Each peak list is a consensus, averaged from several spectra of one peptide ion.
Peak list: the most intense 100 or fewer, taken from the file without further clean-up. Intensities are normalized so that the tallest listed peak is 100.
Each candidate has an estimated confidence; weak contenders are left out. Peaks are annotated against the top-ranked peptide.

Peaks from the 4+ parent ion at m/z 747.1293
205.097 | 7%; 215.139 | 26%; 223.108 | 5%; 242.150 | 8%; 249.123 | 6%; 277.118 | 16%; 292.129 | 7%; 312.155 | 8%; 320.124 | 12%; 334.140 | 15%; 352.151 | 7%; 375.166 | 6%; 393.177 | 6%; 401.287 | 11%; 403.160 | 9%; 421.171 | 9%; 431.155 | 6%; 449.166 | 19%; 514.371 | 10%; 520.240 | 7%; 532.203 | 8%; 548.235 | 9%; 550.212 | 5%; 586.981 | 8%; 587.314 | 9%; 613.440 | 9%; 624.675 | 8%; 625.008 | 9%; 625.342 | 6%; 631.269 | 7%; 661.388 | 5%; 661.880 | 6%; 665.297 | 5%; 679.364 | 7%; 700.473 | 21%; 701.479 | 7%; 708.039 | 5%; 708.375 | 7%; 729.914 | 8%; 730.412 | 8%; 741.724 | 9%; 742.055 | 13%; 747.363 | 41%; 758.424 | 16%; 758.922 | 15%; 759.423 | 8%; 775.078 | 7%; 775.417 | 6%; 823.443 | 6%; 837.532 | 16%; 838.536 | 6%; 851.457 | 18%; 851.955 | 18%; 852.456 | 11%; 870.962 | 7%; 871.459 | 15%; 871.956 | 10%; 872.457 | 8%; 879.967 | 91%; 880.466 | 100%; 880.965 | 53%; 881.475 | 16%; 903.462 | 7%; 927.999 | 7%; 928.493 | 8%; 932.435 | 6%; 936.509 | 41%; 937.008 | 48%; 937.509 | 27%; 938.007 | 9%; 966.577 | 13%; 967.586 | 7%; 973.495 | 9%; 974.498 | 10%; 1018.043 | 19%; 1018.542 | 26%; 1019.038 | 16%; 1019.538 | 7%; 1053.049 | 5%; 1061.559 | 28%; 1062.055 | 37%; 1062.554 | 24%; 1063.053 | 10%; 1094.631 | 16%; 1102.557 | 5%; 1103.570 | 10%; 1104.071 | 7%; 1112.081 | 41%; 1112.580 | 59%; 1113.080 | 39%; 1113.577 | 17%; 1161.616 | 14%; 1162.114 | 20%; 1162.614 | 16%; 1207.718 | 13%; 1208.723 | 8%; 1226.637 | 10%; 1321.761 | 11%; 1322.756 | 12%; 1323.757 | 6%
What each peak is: y(3)+ 401.287, y(4)+ 514.371, y(5)+ 613.440, y(6)+ 700.473, y(7)+ 837.532, y(8)+ 966.577, y(9)+ 1094.631, y(10)+ 1207.718, y(11)+ 1322.756, y(11)++ 661.880, y(12)++ 730.412, y(14)++ 823.443, y(18)++ 1018.542, y(18)+++ 679.364, y(21)+++ 775.078, b(2)+ 215.139, y(16)-H2O++ 871.459, y(17)-H2O++ 927.999, y(19)-H2O++ 1053.049, y(20)-H2O++ 1103.570, b(3)-H2O+ 312.155, b(9)-H2O+ 932.435, int N[Deamidated]GF 320.124, int GFE 334.140, int TSY 352.151, int TN[Deamidated]GF 421.171, int N[Deamidated]GFE 449.166, y(6)+ M+1 701.479, y(21)+++ M+1 775.417, y(7)+ M+1 838.536, y(16)-H2O++ M+1 871.956, y(16)-H2O++ M+2 872.457, y(17)-H2O++ M+1 928.493, y(8)+ M+1 967.586, y(18)++ M+1 1019.038, y(18)++ M+2 1019.538, y(20)-H2O++ M+1 1104.071, y(10)+ M+1 1208.723, y(11)+ M+1 1323.757
Ranking:
1. LTN[Deamidated]GFEVTSYIGGEGHN[Deamidated]LQEHSVILIR | 0.99
Modifications: deamidation on N3 and deamidation on N17
Calculated mass: 2984.4880 Da
From protein: Small ribosomal subunit protein uS12 (rpsL, P0A7S3)
Position in protein: 57-83
Protein's organism: Escherichia coli
Order not fixed by the main ion series: L1-T2, N3-E6, V7-S9, Y10-G13, E14-G15, L25-R27

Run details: Taxon: Escherichia coli. Frag. method: HCD.